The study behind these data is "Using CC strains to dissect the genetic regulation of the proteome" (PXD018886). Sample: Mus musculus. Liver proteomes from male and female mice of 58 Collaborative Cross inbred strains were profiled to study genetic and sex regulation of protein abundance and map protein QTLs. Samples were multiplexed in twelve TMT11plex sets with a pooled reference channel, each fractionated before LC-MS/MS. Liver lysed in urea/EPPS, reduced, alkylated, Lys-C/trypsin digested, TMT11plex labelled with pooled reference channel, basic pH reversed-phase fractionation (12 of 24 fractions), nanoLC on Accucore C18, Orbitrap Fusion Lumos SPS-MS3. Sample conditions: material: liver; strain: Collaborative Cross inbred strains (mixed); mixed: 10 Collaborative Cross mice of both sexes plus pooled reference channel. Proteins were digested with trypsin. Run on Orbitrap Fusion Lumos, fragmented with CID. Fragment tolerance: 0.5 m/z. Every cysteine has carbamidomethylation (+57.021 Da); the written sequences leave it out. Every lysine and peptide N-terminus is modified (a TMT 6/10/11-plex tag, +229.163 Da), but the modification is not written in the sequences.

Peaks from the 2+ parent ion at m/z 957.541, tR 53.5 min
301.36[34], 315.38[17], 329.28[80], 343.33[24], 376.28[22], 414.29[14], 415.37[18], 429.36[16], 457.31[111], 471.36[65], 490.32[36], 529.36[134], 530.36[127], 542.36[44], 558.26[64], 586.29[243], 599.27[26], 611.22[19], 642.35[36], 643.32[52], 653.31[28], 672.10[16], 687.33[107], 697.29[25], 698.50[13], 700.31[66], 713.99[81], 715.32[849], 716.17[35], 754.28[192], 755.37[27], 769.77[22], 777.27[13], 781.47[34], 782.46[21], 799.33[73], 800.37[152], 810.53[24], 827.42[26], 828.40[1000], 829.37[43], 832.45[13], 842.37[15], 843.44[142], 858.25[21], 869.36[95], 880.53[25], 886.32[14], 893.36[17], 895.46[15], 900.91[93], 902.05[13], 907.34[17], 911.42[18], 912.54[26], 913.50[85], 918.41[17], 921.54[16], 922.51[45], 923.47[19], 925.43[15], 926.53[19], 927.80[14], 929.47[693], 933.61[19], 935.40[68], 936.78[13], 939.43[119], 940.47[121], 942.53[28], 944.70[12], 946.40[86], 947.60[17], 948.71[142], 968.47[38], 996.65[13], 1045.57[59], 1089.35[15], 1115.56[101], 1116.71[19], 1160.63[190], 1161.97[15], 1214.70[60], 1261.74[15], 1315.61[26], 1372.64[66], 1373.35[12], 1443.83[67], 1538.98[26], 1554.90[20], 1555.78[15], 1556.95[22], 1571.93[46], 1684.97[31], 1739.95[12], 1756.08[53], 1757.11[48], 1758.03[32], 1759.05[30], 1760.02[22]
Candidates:
#1 LQAGTVFVN(deam)TYNK | 0.99
PTMs: deamidation on N9
Cleavages seen: 12 of 12
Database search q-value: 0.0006
Taxon: Mus musculus
Neutral mass: 1913.067 Da
Order taken from the database: none
Ion assignments: 376.28 -> y1 | 490.32 -> y2 | 653.31 -> y3 | 754.28 -> y4 | 869.36 -> y5 | 968.47 -> y6 | 1115.56 -> y7 | 558.26 -> y7++ | 1214.70 -> y8 | 1315.61 -> y9 | 1372.64 -> y10 | 687.33 -> y10++ | 1443.83 -> y11 | 1571.93 -> y12 | 343.33 -> b1 | 471.36 -> b2 | 542.36 -> b3 | 599.27 -> b4 | 700.31 -> b5 | 799.33 -> b6 | 946.40 -> b7 | 1045.57 -> b8 | 1160.63 -> b9 | 781.47 -> b6-H2O | 929.47 -> b7-NH3 | 948.71 -> parent-H2O++ | 755.37 -> y4 isotope | 947.60 -> b7 isotope | 1116.71 -> y7 isotope